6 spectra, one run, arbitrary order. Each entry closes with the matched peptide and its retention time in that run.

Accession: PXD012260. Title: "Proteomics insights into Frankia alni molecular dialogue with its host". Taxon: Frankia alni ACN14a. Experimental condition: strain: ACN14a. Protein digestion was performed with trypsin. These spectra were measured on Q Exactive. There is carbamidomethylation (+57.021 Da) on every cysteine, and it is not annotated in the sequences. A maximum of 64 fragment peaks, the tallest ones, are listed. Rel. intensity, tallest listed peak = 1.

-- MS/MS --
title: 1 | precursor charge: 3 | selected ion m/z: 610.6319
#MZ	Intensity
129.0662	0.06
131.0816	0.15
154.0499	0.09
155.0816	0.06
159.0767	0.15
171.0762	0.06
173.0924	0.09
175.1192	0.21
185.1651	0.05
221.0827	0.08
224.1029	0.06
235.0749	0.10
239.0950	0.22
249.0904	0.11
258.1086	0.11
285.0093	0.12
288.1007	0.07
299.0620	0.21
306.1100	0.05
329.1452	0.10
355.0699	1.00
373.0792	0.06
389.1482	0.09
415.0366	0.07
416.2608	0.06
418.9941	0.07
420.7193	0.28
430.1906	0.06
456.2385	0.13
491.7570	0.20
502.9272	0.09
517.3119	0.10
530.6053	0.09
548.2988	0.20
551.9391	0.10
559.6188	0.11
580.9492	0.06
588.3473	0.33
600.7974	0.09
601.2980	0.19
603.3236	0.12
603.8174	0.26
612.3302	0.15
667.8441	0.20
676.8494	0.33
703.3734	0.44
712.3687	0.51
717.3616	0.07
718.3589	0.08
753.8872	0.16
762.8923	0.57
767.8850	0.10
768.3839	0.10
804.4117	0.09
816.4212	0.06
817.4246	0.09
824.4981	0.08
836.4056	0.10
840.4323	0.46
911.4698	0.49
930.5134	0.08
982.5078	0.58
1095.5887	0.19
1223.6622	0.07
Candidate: ASM[Oxidation]TAEQLAAHDATLQR
Estimated confidence: 0.99
Labelled peaks: {"a2": 131.0816, "internal-TA-H2O": 155.0816, "b2": 159.0767, "internal-TA": 173.0924, "y1": 175.1192, "internal-SM[Oxidation]": 235.0749, "internal-M[Oxidation]T": 249.0904, "internal-EQ": 258.1086, "b3-H2O": 288.1007, "b3": 306.1100, "internal-AEQ": 329.1452, "b4-H2O": 389.1482, "y3": 416.2608, "y7++": 420.7193, "internal-TAEQ": 430.1906, "y8++": 456.2385, "y9++": 491.7570, "y4": 517.3119, "y10++": 548.2988, "y5": 588.3473, "y11-H2O++": 603.3236, "y11-NH3++": 603.8174, "y11++": 612.3302, "y12-H2O++": 667.8441, "y12++": 676.8494, "y6": 703.3734, "y13++": 712.3687, "y14-H2O++": 753.8872, "y14++": 762.8923, "y15-CH4SO++": 804.4117, "y15++": 836.4056, "y7": 840.4323, "y8": 911.4698, "y9": 982.5078, "y10": 1095.5887}
Retention time: 27.8 min

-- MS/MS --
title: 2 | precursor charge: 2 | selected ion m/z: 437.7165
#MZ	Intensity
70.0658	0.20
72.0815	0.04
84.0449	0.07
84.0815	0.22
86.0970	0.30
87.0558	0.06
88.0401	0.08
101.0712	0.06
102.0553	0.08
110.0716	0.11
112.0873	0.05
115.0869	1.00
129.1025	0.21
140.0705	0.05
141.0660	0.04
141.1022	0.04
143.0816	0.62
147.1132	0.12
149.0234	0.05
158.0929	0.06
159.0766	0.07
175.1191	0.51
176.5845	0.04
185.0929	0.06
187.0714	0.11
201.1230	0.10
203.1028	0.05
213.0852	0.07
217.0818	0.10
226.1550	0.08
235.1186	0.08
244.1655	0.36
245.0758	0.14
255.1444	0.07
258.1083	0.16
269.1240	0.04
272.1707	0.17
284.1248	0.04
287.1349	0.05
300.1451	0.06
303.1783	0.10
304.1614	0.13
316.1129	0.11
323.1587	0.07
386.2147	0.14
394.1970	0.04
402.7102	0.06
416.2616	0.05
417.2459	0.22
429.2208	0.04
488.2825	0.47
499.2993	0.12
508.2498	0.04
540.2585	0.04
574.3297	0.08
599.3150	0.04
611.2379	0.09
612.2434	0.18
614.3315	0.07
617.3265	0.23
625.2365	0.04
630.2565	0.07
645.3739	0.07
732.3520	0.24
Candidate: AADEAIER
Estimated confidence: 0.99
Labelled peaks: {"E-H2O immonium": 84.0449, "L/I immonium": 86.0970, "D immonium": 88.0401, "E immonium": 102.0553, "R-NH3 immonium": 112.0873, "a2": 115.0869, "b2": 143.0816, "y1-NH3": 158.0929, "internal-AD-CO": 159.0766, "y1": 175.1191, "internal-AD": 187.0714, "internal-DE-CO": 217.0818, "internal-DE": 245.0758, "b3": 258.1083, "y2-NH3": 287.1349, "y2": 304.1614, "internal-ADE": 316.1129, "y3": 417.2459, "y4": 488.2825, "y5-H2O": 599.3150, "y5": 617.3265, "y6": 732.3520}
Retention time: 13.9 min

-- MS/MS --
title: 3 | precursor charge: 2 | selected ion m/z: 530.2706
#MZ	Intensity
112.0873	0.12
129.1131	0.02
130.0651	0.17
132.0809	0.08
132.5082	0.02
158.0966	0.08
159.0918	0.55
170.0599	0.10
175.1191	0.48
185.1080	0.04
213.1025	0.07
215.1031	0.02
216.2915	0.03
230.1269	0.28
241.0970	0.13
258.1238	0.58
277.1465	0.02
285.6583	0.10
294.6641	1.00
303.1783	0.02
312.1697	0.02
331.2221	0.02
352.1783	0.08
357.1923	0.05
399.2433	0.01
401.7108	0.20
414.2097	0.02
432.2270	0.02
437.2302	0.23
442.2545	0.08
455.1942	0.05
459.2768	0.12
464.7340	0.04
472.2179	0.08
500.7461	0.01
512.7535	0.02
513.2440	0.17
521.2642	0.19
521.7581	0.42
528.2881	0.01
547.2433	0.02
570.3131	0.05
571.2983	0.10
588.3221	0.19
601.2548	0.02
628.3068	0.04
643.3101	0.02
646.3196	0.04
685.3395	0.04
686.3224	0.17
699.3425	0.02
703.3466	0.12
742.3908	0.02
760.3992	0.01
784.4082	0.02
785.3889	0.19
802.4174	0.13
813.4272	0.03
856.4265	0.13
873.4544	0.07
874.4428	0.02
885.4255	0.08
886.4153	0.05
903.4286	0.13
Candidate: WAVDEGARR
Estimated confidence: 0.99
Labelled peaks: {"R-NH3 immonium": 112.0873, "R immonium": 129.1131, "W immonium": 159.0918, "y1": 175.1191, "internal-VD": 215.1031, "a2": 230.1269, "b2": 258.1238, "y5-H2O++": 285.6583, "y5++": 294.6641, "y2": 331.2221, "y6++": 352.1783, "b3": 357.1923, "y7++": 401.7108, "internal-EGAR": 414.2097, "y8++": 437.2302, "y4-NH3": 442.2545, "y4": 459.2768, "b4": 472.2179, "precursor-H2O++": 521.2642, "precursor-NH3++": 521.7581, "y5-H2O": 570.3131, "y5-NH3": 571.2983, "y5": 588.3221, "y6-H2O": 685.3395, "y6-NH3": 686.3224, "y6": 703.3466, "y7-H2O": 784.4082, "y7-NH3": 785.3889, "y7": 802.4174, "y8-NH3": 856.4265, "y8": 873.4544, "b8": 885.4255}
Retention time: 20.1 min

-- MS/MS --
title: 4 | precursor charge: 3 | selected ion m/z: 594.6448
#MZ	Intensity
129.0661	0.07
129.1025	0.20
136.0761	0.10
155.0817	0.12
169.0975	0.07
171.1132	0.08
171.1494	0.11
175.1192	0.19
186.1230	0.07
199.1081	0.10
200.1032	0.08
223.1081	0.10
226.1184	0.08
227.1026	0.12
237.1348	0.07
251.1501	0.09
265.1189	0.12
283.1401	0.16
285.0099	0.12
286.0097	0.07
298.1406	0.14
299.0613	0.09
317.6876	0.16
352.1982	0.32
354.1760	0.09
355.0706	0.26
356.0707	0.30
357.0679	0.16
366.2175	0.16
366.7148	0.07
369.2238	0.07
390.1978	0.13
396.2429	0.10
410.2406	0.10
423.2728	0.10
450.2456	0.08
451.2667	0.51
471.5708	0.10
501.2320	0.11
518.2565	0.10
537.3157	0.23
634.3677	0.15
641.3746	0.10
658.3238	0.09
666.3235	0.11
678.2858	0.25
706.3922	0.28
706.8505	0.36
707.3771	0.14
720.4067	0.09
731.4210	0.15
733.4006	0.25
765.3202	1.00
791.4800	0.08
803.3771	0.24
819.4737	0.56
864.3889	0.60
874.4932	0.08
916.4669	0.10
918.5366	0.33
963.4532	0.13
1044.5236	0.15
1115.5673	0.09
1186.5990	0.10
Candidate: ITHVPTGLVVSCQNEK
Estimated confidence: 0.99
Labelled peaks: {"y1-H2O": 129.1025, "internal-GL": 171.1132, "internal-PT": 199.1081, "internal-HV": 237.1348, "b3": 352.1982, "y3": 390.1978, "b8++": 410.2406, "a4": 423.2728, "b4": 451.2667, "y4-NH3": 501.2320, "y4": 518.2565, "y5": 678.2858, "b7": 706.3922, "y6": 765.3202, "a8": 791.4800, "b8": 819.4737, "y7": 864.3889, "b9": 918.5366, "y8": 963.4532}
Retention time: 31.6 min

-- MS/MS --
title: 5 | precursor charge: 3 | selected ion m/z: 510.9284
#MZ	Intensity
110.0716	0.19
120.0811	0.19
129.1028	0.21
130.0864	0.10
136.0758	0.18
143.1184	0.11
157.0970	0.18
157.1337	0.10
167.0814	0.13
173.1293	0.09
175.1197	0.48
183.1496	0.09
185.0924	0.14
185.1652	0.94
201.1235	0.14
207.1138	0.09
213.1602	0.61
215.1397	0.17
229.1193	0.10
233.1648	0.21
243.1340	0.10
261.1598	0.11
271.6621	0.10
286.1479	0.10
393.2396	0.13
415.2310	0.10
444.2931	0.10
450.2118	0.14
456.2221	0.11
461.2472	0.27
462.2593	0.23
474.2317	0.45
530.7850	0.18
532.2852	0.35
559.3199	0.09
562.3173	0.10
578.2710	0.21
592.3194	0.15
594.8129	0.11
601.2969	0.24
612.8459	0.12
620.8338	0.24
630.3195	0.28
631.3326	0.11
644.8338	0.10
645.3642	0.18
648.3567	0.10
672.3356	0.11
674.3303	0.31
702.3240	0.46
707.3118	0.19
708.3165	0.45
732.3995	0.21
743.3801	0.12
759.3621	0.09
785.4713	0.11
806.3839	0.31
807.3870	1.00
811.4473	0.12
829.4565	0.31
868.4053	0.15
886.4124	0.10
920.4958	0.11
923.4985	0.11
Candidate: RSETPMPSLASAGAR
Estimated confidence: 0.99
Labelled peaks: {"y1": 175.1197, "b5++": 286.1479, "y9++": 415.2310, "b4-H2O": 456.2221, "y5": 461.2472, "b4": 474.2317, "y6": 532.2852, "y7": 645.3642, "a6": 674.3303, "b6": 702.3240, "y8": 732.3995, "y9-H2O": 811.4473, "y9": 829.4565, "b8-H2O": 868.4053, "b8": 886.4124}
Likely interfering peptide: LVVEQMSGR (2+, m/z 509.77): b2 213.1602, y4 450.2118, y5 578.2710, y6 707.3118, y7 806.3839
Retention time: 28.5 min

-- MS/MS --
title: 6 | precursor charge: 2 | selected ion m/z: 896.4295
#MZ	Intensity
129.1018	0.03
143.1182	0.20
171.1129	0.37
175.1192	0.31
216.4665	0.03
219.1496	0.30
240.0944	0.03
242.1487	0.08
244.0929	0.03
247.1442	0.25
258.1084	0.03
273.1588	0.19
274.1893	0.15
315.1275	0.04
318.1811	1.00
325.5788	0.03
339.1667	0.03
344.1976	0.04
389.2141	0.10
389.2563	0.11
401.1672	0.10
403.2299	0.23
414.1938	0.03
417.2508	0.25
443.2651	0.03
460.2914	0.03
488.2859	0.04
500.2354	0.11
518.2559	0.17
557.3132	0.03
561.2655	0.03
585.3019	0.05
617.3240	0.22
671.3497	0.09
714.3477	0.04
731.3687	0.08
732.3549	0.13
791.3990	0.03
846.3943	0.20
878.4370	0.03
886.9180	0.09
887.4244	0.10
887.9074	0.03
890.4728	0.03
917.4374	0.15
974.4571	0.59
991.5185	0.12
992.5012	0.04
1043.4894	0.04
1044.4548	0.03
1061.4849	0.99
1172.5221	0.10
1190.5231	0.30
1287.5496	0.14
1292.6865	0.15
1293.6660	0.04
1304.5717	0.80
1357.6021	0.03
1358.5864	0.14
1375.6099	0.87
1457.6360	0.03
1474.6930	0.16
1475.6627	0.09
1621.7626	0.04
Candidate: AVFVANESGANDVDEVR
Estimated confidence: 0.99
Labelled peaks: {"a2": 143.1182, "b2": 171.1129, "y1": 175.1192, "internal-VF-CO": 219.1496, "internal-NE": 244.0929, "internal-VF": 247.1442, "y2": 274.1893, "internal-ANE": 315.1275, "b3": 318.1811, "a4": 389.2563, "y3": 403.2299, "b4": 417.2508, "a5": 460.2914, "b5": 488.2859, "y4": 518.2559, "b6-NH3": 585.3019, "y5": 617.3240, "b7-NH3": 714.3477, "b7": 731.3687, "y6": 732.3549, "y7": 846.3943, "precursor-H2O++": 887.4244, "precursor-NH3++": 887.9074, "y8": 917.4374, "y9": 974.4571, "b11-NH3": 1043.4894, "y10-NH3": 1044.4548, "y10": 1061.4849, "y11-H2O": 1172.5221, "y11": 1190.5231, "y12-NH3": 1287.5496, "y12": 1304.5717, "y13-H2O": 1357.6021, "y13-NH3": 1358.5864, "y13": 1375.6099, "y14-NH3": 1457.6360, "y14": 1474.6930, "y15": 1621.7626}
Retention time: 38.0 min